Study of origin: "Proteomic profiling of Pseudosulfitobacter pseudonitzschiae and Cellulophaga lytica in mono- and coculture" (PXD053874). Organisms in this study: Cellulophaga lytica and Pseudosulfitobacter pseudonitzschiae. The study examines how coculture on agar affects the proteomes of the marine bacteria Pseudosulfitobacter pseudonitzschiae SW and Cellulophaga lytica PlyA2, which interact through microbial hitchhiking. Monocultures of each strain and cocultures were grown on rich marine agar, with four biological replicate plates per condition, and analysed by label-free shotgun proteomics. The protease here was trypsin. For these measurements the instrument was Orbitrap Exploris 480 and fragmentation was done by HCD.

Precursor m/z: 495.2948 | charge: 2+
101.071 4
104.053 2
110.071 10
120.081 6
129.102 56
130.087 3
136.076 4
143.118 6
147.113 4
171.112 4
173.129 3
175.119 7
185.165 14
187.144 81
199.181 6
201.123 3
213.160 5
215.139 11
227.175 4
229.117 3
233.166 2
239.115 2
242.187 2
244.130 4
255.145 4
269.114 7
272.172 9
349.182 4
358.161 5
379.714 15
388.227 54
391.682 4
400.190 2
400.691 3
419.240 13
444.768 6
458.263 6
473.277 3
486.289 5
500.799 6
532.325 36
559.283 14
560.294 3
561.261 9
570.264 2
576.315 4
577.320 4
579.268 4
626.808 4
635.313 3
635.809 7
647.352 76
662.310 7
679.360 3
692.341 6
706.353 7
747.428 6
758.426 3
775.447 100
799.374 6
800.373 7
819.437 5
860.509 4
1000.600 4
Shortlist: {"TIKDIFPR": 0.99}
Mods: none; Elemental formula: C46H76N12O12; Explained intensity: 62%; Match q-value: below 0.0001; Protein: Isoleucine--tRNA ligase (ileS, F0REU4); Observed mass: 988.575 Da; Order not shown by the fragments: none
Identified fragments: y6 775.447 | a2 187.144 | y5 647.352 | y6++ 388.227 | y4 532.325 | y6-NH3++ 379.714 | y3 419.240 | b2 215.139 | y2 272.172 | y1 175.119 | imm. F 120.081 | y7++ 444.768 | b4 458.263 | p-H2O++ 486.289 | y2-NH3 255.145 | int KD 244.130 | y6-NH3 758.426 | int DI 229.117 | int DI-CO 201.123 | int IK 242.187